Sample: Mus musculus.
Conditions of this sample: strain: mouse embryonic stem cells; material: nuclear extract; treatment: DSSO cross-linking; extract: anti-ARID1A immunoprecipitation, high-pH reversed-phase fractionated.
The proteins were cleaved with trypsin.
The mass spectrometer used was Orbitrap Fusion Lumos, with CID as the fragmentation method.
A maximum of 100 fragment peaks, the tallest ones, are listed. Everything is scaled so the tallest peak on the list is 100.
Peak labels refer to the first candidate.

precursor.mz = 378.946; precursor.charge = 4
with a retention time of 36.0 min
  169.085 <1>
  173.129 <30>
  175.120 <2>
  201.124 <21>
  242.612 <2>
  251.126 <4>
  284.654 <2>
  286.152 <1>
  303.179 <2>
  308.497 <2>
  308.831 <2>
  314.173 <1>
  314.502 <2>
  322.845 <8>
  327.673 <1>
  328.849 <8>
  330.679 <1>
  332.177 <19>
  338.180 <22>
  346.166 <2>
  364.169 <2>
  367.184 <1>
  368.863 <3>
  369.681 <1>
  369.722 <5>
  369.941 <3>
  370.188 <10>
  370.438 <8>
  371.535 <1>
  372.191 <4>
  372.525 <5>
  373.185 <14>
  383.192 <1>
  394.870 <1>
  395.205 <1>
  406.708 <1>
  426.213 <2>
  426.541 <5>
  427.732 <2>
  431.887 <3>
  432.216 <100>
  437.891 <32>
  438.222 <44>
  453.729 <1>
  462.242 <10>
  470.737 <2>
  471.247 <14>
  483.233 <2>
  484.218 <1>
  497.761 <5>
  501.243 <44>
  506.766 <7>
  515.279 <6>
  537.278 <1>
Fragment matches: {"a(2)": 173.129, "y(1)": 175.120, "b(2)": 201.124, "y(4)-NH3 2+": 242.612, "y(4) 2+": 251.126, "y(2)": 286.152, "y(3)": 373.185, "b(7) 2+": 427.732, "y(11) 3+": 438.222, "b(8)-H2O 2+": 462.242, "b(8) 2+": 471.247, "y(4)-H2O": 483.233, "y(4)-NH3": 484.218, "b(9)-H2O 2+": 497.761, "y(4)": 501.243, "b(9) 2+": 506.766}
Top candidate: SIFQHIQSAQSQ(-nh3)R
How sure: low, 50%
Competing matches: SIFQHIQSAQ(-nh3)SQR (very low, 20%); something unlisted (very low, 30%)
Same sequence; the site is what is uncertain.